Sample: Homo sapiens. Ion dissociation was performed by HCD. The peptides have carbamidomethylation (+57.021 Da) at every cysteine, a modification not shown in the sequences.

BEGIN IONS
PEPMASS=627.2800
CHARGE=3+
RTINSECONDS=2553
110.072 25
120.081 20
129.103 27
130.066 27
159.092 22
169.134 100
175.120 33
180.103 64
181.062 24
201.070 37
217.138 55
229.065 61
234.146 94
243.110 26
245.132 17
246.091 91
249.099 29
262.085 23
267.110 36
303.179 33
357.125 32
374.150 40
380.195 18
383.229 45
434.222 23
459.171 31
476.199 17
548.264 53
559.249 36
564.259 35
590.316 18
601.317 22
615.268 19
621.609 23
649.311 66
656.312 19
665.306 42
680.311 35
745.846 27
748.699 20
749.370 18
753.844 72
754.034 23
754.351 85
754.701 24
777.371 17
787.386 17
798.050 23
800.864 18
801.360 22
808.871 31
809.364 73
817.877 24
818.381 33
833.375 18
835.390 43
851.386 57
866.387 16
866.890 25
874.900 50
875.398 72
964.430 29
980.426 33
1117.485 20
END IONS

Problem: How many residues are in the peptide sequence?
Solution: Length: 14 residues.

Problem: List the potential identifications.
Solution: MNQFLEHEWTNM[Oxidation]QR (prob. 0.98)

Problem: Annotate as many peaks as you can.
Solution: 110.072 is immonium H; 120.081 is immonium F; 159.092 is immonium W; 175.120 is y1+; 229.065 is b2-NH3+; 246.091 is b2+; 303.179 is y2+; 357.125 is b3-NH3+; 374.150 is b3+; 380.195 is int LEH; 559.249 is y8++; 564.259 is y4+; 621.609 is prec-NH3+++; 665.306 is y5+; 680.311 is y10++; 753.844 is y11++; 754.351 is y11++ 13C; 787.386 is y6-CH4SO+; 808.871 is y12-H2O++; 809.364 is y12-NH3++; 817.877 is y12++; 818.381 is y12++ 13C; 833.375 is y6-H2O+; 851.386 is y6+; 866.387 is y13-NH3++; 866.890 is y13-NH3++ 13C; 874.900 is y13++; 875.398 is y13++ 13C; 980.426 is y7+; 1117.485 is y8+